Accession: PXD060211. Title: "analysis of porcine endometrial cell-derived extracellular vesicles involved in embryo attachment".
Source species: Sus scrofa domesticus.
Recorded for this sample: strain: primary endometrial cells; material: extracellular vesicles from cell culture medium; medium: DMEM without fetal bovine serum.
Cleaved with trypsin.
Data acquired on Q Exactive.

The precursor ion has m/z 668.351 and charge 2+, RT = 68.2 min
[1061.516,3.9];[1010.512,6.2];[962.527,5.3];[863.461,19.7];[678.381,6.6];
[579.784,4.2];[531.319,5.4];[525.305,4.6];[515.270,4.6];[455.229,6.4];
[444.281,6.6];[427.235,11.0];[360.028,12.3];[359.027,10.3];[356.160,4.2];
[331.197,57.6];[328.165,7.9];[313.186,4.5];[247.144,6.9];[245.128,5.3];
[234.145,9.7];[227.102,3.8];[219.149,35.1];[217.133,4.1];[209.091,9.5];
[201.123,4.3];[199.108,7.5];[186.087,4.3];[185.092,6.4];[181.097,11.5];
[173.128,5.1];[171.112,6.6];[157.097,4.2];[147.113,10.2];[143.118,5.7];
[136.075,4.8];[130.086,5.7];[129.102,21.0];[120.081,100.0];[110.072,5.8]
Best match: EPFVGQFSLPSK
Certainty: 0.99
Mods: none; Calculated monoisotopic mass: 1334.6871 Da; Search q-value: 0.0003; Source protein: Deoxyribonuclease-1-like 1 (DNASE1L1, Q2QDF0); Location: 137-148; Residues the ladder does not order: E1-P2, G5-Q6, F7-S8
Interpreted peaks:
[1061.516,3.9] unassigned;[1010.512,6.2] unassigned;[962.527,5.3] y9;[863.461,19.7] y8;[678.381,6.6] y6;
[579.784,4.2] unassigned;[531.319,5.4] unassigned;[525.305,4.6] unassigned;[515.270,4.6] unassigned;[455.229,6.4] b4-H2O;
[444.281,6.6] y4;[427.235,11.0] unassigned;[360.028,12.3] unassigned;[359.027,10.3] unassigned;[356.160,4.2] b3-H2O;
[331.197,57.6] y3;[328.165,7.9] unassigned;[313.186,4.5] y3-H2O;[247.144,6.9] internal FV;[245.128,5.3] internal PF;
[234.145,9.7] y2;[227.102,3.8] b2;[219.149,35.1] internal FV-CO;[217.133,4.1] internal PF-CO;[209.091,9.5] b2-H2O;
[201.123,4.3] internal SL;[199.108,7.5] a2;[186.087,4.3] internal GQ;[185.092,6.4] internal PS;[181.097,11.5] unassigned;
[173.128,5.1] internal SL-CO;[171.112,6.6] unassigned;[157.097,4.2] internal VG;[147.113,10.2] y1;[143.118,5.7] unassigned;
[136.075,4.8] unassigned;[130.086,5.7] y1-NH3;[129.102,21.0] y1-H2O;[120.081,100.0] imm F;[110.072,5.8] unassigned